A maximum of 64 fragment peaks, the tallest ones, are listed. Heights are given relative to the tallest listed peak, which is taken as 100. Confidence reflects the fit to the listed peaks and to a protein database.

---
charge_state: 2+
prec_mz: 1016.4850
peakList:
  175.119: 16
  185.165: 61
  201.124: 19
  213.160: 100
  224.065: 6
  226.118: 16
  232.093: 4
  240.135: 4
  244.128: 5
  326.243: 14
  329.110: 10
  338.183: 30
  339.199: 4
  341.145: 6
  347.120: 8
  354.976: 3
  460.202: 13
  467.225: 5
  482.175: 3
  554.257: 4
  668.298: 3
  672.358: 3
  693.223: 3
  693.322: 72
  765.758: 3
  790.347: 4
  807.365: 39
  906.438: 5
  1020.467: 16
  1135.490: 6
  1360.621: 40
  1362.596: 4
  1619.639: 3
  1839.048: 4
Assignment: VLISGSDPQDNVNPEEYR, secure, 99%
Modified residues: none; Monoisotopic mass: 2030.9545 Da; Error: +0.5 ppm; Intensity explained: 88%; Protein match: WSC domain-containing protein (SMACR_04850, A0A8S8ZXU5); Location: 746-763; Organism: Sordaria macrospora; Measured neutral mass: 2030.955 Da; Residues whose order the peaks leave open: V1-L2, S4-D7, P8-Q9, P14-E15
Fragment ions: y1 +R at 175.119 | y2 +Y at 338.183 | y3 +E at 467.225 | y5 +PE at 693.322 | y6 +N at 807.365 | y7 +V at 906.438 | y8 +N at 1020.467 | y9 +D at 1135.490 | y11 +PQ at 1360.621 | b2 +VL at 213.160 | b3 +I at 326.243 | b7 at 672.358 | y6-NH3 at 790.347 | a2 at 185.165 | IS internal at 201.124 | PQ internal at 226.118 | SGS internal at 232.093 | DPQ internal at 341.145 | SGSD internal at 347.120 | PQDNV internal at 554.257 | PQDNVN internal at 668.298

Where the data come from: The analysed material came from Sordaria macrospora. The sample: material: mycelium, biotin affinity-enriched proteins; medium: Biomalt maize medium. enzyme=trypsin. For these measurements the instrument was Q Exactive HF. These are deconvoluted peaks, so an ion of higher charge, the precursor included, can appear at its 1+ m/z.